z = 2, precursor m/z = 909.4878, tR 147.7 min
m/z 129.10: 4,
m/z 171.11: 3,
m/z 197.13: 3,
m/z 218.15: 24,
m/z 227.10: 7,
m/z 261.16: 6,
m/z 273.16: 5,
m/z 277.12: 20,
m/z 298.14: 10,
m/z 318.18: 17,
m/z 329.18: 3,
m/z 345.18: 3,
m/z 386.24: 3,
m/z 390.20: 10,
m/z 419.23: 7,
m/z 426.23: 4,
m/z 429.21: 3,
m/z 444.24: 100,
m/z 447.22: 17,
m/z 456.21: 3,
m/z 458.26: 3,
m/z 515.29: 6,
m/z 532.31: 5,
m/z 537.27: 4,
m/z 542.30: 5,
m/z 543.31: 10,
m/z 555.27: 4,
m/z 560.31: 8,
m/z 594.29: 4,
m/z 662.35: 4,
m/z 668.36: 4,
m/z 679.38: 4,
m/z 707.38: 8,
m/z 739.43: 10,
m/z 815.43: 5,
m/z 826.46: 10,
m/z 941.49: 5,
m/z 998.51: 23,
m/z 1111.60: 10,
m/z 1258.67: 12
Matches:
- GLFEIFLGDSPVVPEAK - very high, 99%
Modified residues: none
Calculated monoisotopic mass: 1816.9611 Da
Precursor error: -0.0 ppm
Share of listed intensity explained: 90%
Bond coverage: 12 of 16
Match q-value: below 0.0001
Source protein: Chalcone-flavonone isomerase family protein (CHLRE_12g517100v5, A0A2K3D3T8)
Measured neutral mass: 1816.961 Da
Residues the ladder does not order: G1-L2, P11-V12, P14-E15, A16-K17
Fragment annotation:
m/z 129.10: 4 = y1-H2O,
m/z 171.11: 3 = b2,
m/z 197.13: 3 = PV internal,
m/z 218.15: 24 = y2,
m/z 227.10: 7 = PE internal,
m/z 261.16: 6 = LF internal,
m/z 273.16: 5 = n/a,
m/z 277.12: 20 = FE internal,
m/z 298.14: 10 = PEA internal,
m/z 318.18: 17 = b3,
m/z 329.18: 3 = y3-H2O,
m/z 345.18: 3 = n/a,
m/z 386.24: 3 = n/a,
m/z 390.20: 10 = LFE internal,
m/z 419.23: 7 = a4,
m/z 426.23: 4 = y4-H2O,
m/z 429.21: 3 = b4-H2O,
m/z 444.24: 100 = y4,
m/z 447.22: 17 = b4,
m/z 456.21: 3 = n/a,
m/z 458.26: 3 = n/a,
m/z 515.29: 6 = n/a,
m/z 532.31: 5 = a5,
m/z 537.27: 4 = FEIF internal,
m/z 542.30: 5 = b5-H2O,
m/z 543.31: 10 = y5,
m/z 555.27: 4 = n/a,
m/z 560.31: 8 = b5,
m/z 594.29: 4 = n/a,
m/z 662.35: 4 = n/a,
m/z 668.36: 4 = n/a,
m/z 679.38: 4 = a6,
m/z 707.38: 8 = b6,
m/z 739.43: 10 = y7,
m/z 815.43: 5 = y15-H2O 2+,
m/z 826.46: 10 = y8,
m/z 941.49: 5 = y9,
m/z 998.51: 23 = y10,
m/z 1111.60: 10 = y11,
m/z 1258.67: 12 = y12

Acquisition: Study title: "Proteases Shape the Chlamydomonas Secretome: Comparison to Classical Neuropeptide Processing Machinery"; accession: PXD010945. Species: Chlamydomonas reinhardtii. Experimental condition: material: soluble secretome of mating gametes; extract: SDS-PAGE gel slice, tryptic digest. Peptides were generated by digestion with trypsin. Spectrometer: Orbitrap Fusion.